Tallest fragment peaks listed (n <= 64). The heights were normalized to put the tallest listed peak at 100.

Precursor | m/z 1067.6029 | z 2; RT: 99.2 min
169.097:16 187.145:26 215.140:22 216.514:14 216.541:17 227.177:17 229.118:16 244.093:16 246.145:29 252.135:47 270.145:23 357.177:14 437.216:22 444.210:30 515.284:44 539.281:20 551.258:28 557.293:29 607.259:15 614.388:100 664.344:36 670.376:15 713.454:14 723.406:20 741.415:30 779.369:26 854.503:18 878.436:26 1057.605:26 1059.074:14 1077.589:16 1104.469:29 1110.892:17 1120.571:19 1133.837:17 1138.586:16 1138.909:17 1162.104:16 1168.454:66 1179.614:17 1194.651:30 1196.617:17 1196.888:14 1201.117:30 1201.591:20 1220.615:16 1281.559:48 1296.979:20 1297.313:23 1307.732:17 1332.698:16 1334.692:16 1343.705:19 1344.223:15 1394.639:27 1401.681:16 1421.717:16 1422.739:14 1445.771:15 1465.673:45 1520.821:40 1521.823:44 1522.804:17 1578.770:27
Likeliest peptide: ILVSAEDVLHSWAVPSLGIK
Confidence in the match: fairly confident
Elemental formula: C99H160N24O28
Calculated mass: 2133.1834 Da
Protein match: Cytochrome c oxidase subunit 2 (mt-co2, Q9MIY7)
Residues: 152-171
Residues the ladder does not order: V3-E6, D7-V8, S11-A13, P15-K20
Labelled peaks:
169.097 16 unassigned
187.145 26 unassigned
215.140 22 unassigned
216.514 14 unassigned
216.541 17 unassigned
227.177 17 b2
229.118 16 unassigned
244.093 16 unassigned
246.145 29 unassigned
252.135 47 unassigned
270.145 23 unassigned
357.177 14 unassigned
437.216 22 unassigned
444.210 30 unassigned
515.284 44 unassigned
539.281 20 unassigned
551.258 28 unassigned
557.293 29 unassigned
607.259 15 unassigned
614.388 100 y6
664.344 36 unassigned
670.376 15 unassigned
713.454 14 y7
723.406 20 unassigned
741.415 30 unassigned
779.369 26 unassigned
854.503 18 unassigned
878.436 26 unassigned
1057.605 26 y10
1059.074 14 p-NH3^2
1077.589 16 b10
1104.469 29 unassigned
1110.892 17 unassigned
1120.571 19 unassigned
1133.837 17 unassigned
1138.586 16 unassigned
1138.909 17 unassigned
1162.104 16 unassigned
1168.454 66 unassigned
1179.614 17 unassigned
1194.651 30 y11
1196.617 17 unassigned
1196.888 14 unassigned
1201.117 30 unassigned
1201.591 20 unassigned
1220.615 16 unassigned
1281.559 48 unassigned
1296.979 20 unassigned
1297.313 23 unassigned
1307.732 17 y12
1332.698 16 b12-H2O
1334.692 16 unassigned
1343.705 19 unassigned
1344.223 15 unassigned
1394.639 27 unassigned
1401.681 16 unassigned
1421.717 16 b13
1422.739 14 unassigned
1445.771 15 unassigned
1465.673 45 unassigned
1520.821 40 b14
1521.823 44 y14
1522.804 17 unassigned
1578.770 27 unassigned
Further peaks fit a co-eluting peptide: SLQDIIAILGM(ox)DELSEEDK (2+, m/z 1068.03): b4 = 444.21; b5 = 557.29; y5 = 607.26; b6 = 670.38; b7 = 741.42; y12 = 1394.64; y13 = 1465.67

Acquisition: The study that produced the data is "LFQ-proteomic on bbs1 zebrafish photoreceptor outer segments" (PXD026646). Organism(s): Danio rerio. Recorded for this sample: material: photoreceptor outer segments (retina); genotype: wild type sibling; time: adult, 5 months; extract: sucrose gradient enriched outer segments. Protein digestion was performed with trypsin. Fragmentation: HCD; instrument: Q Exactive HF.